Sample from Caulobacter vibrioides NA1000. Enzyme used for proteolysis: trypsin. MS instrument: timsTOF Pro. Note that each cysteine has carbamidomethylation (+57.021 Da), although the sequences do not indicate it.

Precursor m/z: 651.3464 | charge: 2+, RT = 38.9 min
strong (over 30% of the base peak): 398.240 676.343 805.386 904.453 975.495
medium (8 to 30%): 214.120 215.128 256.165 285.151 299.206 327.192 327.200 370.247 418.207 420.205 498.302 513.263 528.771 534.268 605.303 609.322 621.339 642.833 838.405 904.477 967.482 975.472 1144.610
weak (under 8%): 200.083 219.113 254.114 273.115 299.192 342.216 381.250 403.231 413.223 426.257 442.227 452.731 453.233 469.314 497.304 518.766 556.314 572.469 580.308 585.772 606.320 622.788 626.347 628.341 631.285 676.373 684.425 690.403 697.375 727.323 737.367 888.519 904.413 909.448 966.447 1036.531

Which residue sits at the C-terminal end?
Arginine, symbol R.

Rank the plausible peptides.
1. AAALAVEAAMIDR (99%)

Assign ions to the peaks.
m/z 214.120: b3
m/z 256.165: AAL internal
m/z 273.115: y2-NH3
m/z 299.206: a4
m/z 327.200: b4
m/z 370.247: a5
m/z 398.240: b5
m/z 403.231: y3
m/z 452.731: y8²⁺
m/z 453.233: y8²⁺ 13C
m/z 469.314: a6
m/z 497.304: b6
m/z 534.268: y4
m/z 580.308: y11²⁺
m/z 605.303: y5
m/z 626.347: b7
m/z 642.833: parent-NH3²⁺
m/z 676.343: y6
m/z 697.375: b8
m/z 805.386: y7
m/z 904.453: y8
m/z 975.495: y9